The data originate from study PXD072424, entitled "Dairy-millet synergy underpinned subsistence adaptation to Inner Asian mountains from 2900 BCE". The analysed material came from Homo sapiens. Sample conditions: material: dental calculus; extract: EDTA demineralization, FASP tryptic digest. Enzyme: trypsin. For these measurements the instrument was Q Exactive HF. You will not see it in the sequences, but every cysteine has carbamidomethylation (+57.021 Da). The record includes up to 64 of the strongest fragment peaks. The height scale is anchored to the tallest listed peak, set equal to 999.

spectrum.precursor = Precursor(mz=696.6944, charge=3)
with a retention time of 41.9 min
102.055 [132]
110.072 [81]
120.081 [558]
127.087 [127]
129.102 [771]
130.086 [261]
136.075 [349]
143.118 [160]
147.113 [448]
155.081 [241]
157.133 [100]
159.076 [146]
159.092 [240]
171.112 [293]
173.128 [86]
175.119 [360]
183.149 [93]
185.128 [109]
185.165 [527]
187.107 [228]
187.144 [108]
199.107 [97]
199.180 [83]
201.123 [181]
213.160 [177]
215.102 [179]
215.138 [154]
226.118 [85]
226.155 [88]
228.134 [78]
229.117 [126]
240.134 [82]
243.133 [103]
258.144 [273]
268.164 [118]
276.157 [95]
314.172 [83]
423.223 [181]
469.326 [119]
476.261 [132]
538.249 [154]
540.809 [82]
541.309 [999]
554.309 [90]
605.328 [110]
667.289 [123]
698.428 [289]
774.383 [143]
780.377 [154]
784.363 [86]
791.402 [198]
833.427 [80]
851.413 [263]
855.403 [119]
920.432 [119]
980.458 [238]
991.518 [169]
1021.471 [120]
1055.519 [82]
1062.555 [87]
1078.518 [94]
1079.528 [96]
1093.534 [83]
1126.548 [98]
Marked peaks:
541.309: b(5)
129.102: y(1)-H2O
120.081: imm(F)
185.165: a(2)
147.113: y(1)
258.144: y(2)-H2O
851.413: y(7)
130.086: y(1)-NH3
980.458: y(8)
423.223: y(3)
213.160: b(2)
780.377: y(6)
538.249: y(4)
774.383: y(13)++
102.055: imm(E)
667.289: y(5)
276.157: y(2)
1093.534: y(9)
314.172: LEA internal
833.427: b(15)++
Top candidate: LVGRDPKN[Deamidated]NLEALEDFEK
Match probability: 0.55
Close rivals: LVGRDPKNN[Deamidated]LEALEDFEK, probability 0.40
Protein: Lipocalin-1 (LCN1, P31025); Protein positions: 133-150; Taxon: Homo sapiens; Precursor neutral mass: 2087.061 Da